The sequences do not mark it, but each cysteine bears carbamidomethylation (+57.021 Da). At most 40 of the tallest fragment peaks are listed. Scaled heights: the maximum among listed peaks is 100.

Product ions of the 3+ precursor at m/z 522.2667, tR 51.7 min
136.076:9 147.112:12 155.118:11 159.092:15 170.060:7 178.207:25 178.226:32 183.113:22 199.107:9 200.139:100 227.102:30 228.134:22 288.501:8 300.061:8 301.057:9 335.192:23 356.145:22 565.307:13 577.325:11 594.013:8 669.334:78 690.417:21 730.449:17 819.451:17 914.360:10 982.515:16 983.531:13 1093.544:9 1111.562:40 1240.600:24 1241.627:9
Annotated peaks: Y immonium = 136.076; y1 = 147.112; y3-H2O 2+ = 159.092; int PE-CO = 199.107; a2 = 200.139; int PE = 227.102; b2 = 228.134; y3 = 335.192; int PEE = 356.145; y4 = 577.325; y10 2+ = 669.334; y5 = 690.417; y6 = 819.451; y7 = 982.515; y8-H2O = 1093.544; y8 = 1111.562; y9 = 1240.600
Interpretation: NLPEEYELK[+114.0429]STK
Chance of being right: 99%
Explained intensity: 70%
Protein: DNA mismatch repair protein Msh6 (MSH6, P52701)
Residues: 989-1000
Taxon: Homo sapiens
Measured neutral mass: 1563.778 Da
Order taken from the database: N1-L2, S10-T11

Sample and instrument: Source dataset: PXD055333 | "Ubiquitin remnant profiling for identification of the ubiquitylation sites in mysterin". Taxon: Homo sapiens. Conditions of this sample: strain: HEK293T; material: cells; extract: K-ε-GG ubiquitin remnant peptide enrichment. Digestion of the proteins employed trypsin. The instrument in this experiment was Orbitrap Fusion Lumos; ions were fragmented by HCD.